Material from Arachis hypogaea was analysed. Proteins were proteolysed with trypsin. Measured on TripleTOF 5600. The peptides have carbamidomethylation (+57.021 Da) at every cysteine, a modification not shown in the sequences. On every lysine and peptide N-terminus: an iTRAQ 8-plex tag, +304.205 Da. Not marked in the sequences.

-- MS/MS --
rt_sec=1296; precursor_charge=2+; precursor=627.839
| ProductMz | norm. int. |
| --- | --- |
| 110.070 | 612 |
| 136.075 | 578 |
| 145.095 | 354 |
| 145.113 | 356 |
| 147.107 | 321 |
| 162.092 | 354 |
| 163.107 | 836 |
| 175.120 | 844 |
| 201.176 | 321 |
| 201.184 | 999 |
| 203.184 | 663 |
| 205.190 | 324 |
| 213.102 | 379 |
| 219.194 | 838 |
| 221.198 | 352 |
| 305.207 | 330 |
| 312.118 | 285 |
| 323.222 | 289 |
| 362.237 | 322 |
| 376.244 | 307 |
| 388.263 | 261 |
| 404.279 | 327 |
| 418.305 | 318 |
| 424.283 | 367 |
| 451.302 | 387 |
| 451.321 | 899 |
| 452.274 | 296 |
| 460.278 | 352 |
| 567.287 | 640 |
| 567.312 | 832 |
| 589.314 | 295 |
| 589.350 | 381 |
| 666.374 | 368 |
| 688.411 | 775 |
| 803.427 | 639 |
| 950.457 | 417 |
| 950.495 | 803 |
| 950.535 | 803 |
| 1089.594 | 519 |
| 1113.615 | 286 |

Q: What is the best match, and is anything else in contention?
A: FDVETAIR
Match probability: 99%
Other possibilities: none close

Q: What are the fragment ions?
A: 175.120 -> y1, 460.278 -> y4, 589.314 -> y5, 688.411 -> y6, 803.427 -> y7, 452.274 -> b1, 567.312 -> b2, 666.374 -> b3, 424.283 -> a1, 305.207 -> cleaved tag

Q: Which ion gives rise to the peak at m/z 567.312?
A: The ion b2 gives the peak at m/z 567.312; it corresponds to the first 2 residues (FD), charge 1+.

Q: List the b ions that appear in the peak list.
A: b1, b2 and b3.